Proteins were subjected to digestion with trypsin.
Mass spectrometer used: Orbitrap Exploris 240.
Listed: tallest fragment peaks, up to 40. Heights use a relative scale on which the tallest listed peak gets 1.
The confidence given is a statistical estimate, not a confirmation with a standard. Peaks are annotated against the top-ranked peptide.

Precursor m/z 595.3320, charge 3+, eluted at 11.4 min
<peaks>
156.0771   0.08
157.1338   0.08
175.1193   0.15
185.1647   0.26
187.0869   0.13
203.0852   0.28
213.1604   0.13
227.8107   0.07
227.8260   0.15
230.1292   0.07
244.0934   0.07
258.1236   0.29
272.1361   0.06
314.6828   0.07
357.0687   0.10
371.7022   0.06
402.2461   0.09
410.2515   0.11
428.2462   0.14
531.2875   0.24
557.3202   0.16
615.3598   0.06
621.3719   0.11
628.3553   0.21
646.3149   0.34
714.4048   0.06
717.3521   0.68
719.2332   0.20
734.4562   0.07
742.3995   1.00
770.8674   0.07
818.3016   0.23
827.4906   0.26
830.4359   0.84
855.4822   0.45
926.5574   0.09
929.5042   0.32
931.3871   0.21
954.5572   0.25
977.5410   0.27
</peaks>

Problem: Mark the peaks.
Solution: 175.12: y1, 402.25: y3, 531.29: y4, 646.31: y5, 717.35: y6, 830.44: y7, 929.50: y8, 410.25: b4, 557.32: b5, 628.36: b6, 314.68: b6^2+, 742.40: b7, 371.70: b7^2+, 855.48: b8, 428.25: b8^2+, 954.56: b9, 272.14: y2-NH3, 714.40: a7, 827.49: a8, 926.56: a9, 185.16: internal-IV-CO, 213.16: internal-IV

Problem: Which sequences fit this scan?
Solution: RGPVFANIVIADEINR (confidence 99%)

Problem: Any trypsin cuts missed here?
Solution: After R1; 1 in total.

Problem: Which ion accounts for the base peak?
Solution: The signal at m/z 742.3995 corresponds to b7, namely the first 7 residues (RGPVFAN), charge 1+.

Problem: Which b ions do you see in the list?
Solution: b4, b5, b6, b7, b8 and b9.